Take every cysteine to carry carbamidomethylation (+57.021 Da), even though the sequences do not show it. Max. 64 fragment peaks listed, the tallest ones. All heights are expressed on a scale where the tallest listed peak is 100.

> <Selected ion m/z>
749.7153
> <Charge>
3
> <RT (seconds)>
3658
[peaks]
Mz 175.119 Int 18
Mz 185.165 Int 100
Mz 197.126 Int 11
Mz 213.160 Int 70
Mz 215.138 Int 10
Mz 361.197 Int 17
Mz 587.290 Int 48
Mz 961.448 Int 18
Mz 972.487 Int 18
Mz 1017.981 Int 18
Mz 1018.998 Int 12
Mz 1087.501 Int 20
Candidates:
1. LVLTEQDTFLDGAEKPEWR [0.90]
Modifications: none | Calculated monoisotopic mass: 2246.1219 Da | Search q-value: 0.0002 | Source protein: Activator of HSP90 ATPase (RAM_23885, A0A9R0NYZ1) | Position in protein: 109-127 | Organism: Amycolatopsis mediterranei | Measured neutral mass: 2246.124 Da
Peak labels: 175.119 = y1 | 185.165 = a2 | 197.126 = internal LT-H2O | 213.160 = b2 | 215.138 = internal LT | 361.197 = y2 | 587.290 = y4 | 961.448 = y16 2+ | 972.487 = y8 | 1017.981 = y17 2+ | 1087.501 = y9

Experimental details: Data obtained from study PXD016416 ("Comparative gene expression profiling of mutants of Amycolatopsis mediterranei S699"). The sample is from Amycolatopsis mediterranei S699. The sample was digested using trypsin. Measured on Q Exactive.